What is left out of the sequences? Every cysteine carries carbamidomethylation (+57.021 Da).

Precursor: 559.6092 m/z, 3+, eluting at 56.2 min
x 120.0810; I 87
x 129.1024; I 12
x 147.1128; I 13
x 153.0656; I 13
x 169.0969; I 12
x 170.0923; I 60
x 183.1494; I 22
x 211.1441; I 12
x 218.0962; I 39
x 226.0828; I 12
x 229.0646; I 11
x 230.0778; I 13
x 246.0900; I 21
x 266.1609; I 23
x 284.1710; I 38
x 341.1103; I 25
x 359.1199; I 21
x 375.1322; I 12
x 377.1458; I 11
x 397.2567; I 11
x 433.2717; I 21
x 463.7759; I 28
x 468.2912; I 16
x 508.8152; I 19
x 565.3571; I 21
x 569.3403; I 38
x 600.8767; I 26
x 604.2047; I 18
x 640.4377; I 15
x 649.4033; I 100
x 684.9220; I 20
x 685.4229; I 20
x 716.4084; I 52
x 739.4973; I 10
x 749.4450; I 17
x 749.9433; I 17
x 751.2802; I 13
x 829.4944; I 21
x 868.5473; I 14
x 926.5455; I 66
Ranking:
1. NMENDFPLFTAIHK (confident)
Chemical formula: C76H113N19O22S; Mass error: +1.8 ppm; Protein: Glycerol-3-phosphate dehydrogenase [NAD(+)] (PSYICH_LOCUS12069, A0A9P0GG49); Residues: 384-397; Organism: Psylliodes chrysocephalus; Precursor neutral mass: 1675.806 Da
Matched peaks: 120.0810 = imm(F), 129.1024 = y1-H2O, 147.1128 = y1, 183.1494 = int. PL-CO, 211.1441 = int. PL, 218.0962 = a2, 229.0646 = b2-NH3, 230.0778 = int. ND, 246.0900 = b2, 266.1609 = y2-H2O, 284.1710 = y2, 341.1103 = int. END-H2O, 359.1199 = int. END, 375.1322 = b3, 377.1458 = int. NDF, 397.2567 = y3, 463.7759 = y8(2+), 468.2912 = y4, 569.3403 = y5, 604.2047 = b5, 716.4084 = y6, 751.2802 = b6, 829.4944 = y7, 926.5455 = y8

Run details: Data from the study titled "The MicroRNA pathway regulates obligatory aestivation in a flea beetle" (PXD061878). Source species: Psylliodes chrysocephalus. Sample conditions: material: whole body, adult females (pool of 4). The protease used was trypsin. Mass spectrometer: Q Exactive. Fragmentation method: HCD.